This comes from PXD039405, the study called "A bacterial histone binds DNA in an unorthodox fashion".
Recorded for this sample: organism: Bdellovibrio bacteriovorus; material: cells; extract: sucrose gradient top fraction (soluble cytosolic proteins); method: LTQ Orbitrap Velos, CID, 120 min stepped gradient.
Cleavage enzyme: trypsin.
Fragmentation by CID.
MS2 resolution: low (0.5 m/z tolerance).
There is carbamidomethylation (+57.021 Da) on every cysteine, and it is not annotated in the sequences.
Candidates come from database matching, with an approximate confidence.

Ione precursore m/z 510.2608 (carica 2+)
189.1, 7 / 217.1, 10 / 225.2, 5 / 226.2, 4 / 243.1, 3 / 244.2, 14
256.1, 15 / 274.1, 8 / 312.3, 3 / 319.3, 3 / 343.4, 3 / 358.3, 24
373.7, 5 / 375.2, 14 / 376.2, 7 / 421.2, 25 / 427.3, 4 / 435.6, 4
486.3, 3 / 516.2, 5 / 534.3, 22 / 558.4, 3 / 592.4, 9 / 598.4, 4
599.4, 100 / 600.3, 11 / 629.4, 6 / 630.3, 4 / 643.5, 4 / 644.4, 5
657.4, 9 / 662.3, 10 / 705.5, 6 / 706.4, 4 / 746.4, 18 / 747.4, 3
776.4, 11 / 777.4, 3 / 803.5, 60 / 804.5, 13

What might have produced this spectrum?
DTGFLQNPK
Chance of being right: 0.99

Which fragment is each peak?
599.4: y5+ | 803.5: y7+ | 421.2: b4+ | 358.3: y3+ | 534.3: b5+ | 746.4: y6+ | 256.1: b3-H2O+ | 244.2: y2+ | 804.5: y7+ isotope | 600.3: y5+ isotope | 776.4: b7+ | 217.1: b2+ | 662.3: b6+ | 274.1: b3+ | 189.1: a2+ | 516.2: b5-H2O+ | 644.4: b6-H2O+ | 486.3: y4+ | 747.4: y6+ isotope | 777.4: b7+ isotope

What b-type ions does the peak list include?
b2, b3, b4, b5, b6 and b7.

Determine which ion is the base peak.
The ion observed at m/z 599.4 is y5+. It represents the last 5 residues (LQNPK), charge 1+.

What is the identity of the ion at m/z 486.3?
The ion y4+ gives the peak at m/z 486.3; it corresponds to the last 4 residues (QNPK), charge 1+.

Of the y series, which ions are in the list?
y2, y3, y4, y5, y6 and y7.